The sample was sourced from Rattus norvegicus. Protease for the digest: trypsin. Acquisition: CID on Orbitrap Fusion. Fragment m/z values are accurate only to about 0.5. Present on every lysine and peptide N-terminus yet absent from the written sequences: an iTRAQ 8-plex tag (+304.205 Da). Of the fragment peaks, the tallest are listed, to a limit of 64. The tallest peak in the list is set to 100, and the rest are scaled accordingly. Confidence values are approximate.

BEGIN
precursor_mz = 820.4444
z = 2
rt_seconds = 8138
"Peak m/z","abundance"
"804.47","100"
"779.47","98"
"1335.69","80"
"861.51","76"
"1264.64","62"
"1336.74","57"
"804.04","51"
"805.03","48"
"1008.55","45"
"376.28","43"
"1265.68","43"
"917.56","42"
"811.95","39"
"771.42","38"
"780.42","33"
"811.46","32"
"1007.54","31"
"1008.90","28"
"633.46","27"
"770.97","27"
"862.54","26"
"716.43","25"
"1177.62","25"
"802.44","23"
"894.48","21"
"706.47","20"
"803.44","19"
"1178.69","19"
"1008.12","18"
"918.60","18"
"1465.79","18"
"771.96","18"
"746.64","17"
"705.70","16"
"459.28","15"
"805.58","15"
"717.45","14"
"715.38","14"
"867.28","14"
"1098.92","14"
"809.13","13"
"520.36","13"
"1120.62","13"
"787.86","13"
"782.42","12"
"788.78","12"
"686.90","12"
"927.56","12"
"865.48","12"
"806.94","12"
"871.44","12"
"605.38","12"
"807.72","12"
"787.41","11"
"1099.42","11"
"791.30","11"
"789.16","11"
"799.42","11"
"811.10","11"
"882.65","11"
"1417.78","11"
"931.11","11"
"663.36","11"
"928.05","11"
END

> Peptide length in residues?
A total of 12 residues.

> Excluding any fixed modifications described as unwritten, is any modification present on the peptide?
No, none.

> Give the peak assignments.
779.47 = y6, 894.48 = y7 +D, 1007.54 = y8 +I, 1120.62 = y9 +I, 1177.62 = y10 +G, 1264.64 = y11 +S, 376.28 = b1 +A, 520.36 = b3 +SG, 633.46 = b4 +I, 746.64 = b5 +I, 861.51 = b6 +D, 1465.79 = b11, 605.38 = a4, 811.46 = prec-H2O²⁺, 780.42 = y6 13C, 862.54 = b6 13C, 1178.69 = y10 13C, 1265.68 = y11 13C

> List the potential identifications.
ASGIIDTLFQDR [confident, 99%]

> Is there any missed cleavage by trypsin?
No, none.